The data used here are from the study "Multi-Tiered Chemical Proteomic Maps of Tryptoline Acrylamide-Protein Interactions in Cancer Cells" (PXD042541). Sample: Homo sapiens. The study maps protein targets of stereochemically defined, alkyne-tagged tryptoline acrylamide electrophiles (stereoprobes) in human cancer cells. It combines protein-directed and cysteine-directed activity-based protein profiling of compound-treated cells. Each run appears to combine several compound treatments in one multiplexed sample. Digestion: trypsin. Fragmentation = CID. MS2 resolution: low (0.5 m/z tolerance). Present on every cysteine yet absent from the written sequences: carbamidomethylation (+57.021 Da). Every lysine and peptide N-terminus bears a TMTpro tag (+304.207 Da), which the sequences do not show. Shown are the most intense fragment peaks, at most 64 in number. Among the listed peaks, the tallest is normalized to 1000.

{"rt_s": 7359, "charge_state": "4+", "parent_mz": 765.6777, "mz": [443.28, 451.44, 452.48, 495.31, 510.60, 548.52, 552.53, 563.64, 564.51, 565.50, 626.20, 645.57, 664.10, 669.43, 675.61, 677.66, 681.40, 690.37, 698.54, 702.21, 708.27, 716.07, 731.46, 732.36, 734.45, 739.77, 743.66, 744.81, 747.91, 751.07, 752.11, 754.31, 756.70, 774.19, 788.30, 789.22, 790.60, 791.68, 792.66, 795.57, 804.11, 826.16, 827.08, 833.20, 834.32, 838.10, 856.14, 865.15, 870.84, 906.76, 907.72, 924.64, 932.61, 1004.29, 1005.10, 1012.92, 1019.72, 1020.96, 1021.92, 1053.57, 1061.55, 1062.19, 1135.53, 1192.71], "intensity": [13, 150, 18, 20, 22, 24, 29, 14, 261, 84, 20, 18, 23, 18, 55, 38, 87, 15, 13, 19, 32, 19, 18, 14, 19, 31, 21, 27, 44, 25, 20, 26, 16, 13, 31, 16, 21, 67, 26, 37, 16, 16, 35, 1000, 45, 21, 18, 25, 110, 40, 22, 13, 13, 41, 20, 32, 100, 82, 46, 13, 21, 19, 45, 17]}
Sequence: MEPEDIPTDELKDFNIIK (99%)
Intensity explained: 24%; Backbone bonds with an ion: 7 of 17; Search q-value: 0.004; Source protein: Zinc finger and BTB domain-containing protein 1 (ZBTB1, Q9Y2K1); Location: 329-346; Observed mass: 3058.682 Da
What each peak is: 564.51 y2 | 451.44 y1 | 1019.72 b6 | 681.40 y12+++ | 1004.29 b12++ | 906.76 b5 | 677.66 y3 | 907.72 b5 M+1 | 743.66 y7++ | 452.48 y1 M+1